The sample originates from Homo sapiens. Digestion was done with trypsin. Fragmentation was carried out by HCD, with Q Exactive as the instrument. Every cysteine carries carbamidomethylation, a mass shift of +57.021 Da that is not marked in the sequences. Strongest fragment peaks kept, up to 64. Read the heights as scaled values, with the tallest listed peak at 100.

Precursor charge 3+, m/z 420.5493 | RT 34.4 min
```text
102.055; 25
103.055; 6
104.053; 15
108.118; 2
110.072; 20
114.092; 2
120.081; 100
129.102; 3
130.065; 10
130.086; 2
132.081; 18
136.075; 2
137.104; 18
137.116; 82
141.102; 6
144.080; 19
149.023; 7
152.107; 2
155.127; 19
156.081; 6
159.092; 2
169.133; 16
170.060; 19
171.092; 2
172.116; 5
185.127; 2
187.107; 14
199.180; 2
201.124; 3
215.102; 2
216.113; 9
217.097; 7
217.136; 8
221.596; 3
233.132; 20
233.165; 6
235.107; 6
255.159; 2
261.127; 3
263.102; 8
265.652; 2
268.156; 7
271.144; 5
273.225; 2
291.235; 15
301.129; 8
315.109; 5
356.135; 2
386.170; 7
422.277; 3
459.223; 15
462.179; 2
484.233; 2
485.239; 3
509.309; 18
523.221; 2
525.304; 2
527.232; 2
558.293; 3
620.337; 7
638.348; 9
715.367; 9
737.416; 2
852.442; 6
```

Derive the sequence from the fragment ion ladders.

Converting the precursor at m/z 420.5493 (3+) to neutral mass gives 1258.626 Da.

y series | from C-terminus | start H2O + H+ (19.018):
y1 155.127: +136.109 = K(+8.01)
y2 291.235: +136.108 = K(+8.01)
y3 422.277: +131.042 = M
y4 509.309: +87.032 = S
y5 638.348: +129.039 = E
y6 737.416: +99.068 = V
y7 852.442: +115.026 = D
How far from the last y ion to MH+? 407.19 = a gap, not read here

The b series goes from the N-terminus, and its starting value is a proton (1.007):
b2 261.127: +260.120 = tentatively L/I + M(+15.99), or P + Y, order unknown
b4 523.221: +262.094 = tentatively D + F, or M + M, order unknown

b 261.127 plus y 852.442 differs from the neutral mass plus two protons by 147.07 = F

That gives [260.120]FDVESMK(+8.01)K(+8.01); these steps do not settle the rest.

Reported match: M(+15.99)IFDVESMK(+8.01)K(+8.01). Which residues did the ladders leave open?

260.120: M(+15.99)I, 260.119 by calculation
Calculated mass 1258.627 Da; observed 1258.626 Da.

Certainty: 99%
Annotation:
102.06: imm. E
104.05: imm. M
120.08: imm. F
137.12: y1-H2O
155.13: y1
233.13: a2
255.16: y4++
261.13: b2
273.23: y2-H2O
291.24: y2
422.28: y3
459.22: b4-CH4SO
484.23: int. ESMK(+8.01)
509.31: y4
523.22: b4
558.29: b5-CH4SO
620.34: y5-H2O
638.35: y5
737.42: y6
852.44: y7